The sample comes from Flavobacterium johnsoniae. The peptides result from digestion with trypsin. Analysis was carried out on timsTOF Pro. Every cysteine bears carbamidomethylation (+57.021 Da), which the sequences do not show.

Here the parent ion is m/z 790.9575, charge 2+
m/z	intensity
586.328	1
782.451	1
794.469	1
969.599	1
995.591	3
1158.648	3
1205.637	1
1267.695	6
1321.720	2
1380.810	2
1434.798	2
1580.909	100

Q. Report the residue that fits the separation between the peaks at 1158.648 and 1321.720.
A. A difference of 163.072 is observed; it matches tyrosine (Y), residue mass 163.063.

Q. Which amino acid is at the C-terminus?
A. Lysine, symbol K.

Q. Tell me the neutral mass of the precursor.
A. 1579.900 Da, i.e. (m/z − 1.00728) × 2.

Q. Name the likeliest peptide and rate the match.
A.
1. SIIPLRDSLYYLK [0.99]

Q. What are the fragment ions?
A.
586.328  y4
782.451  precursor-NH3^2
995.591  b9
1158.648  b10
1267.695  y10
1321.720  b11
1380.810  y11
1434.798  b12
1580.909  precursor

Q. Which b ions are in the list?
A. b9, b10, b11 and b12.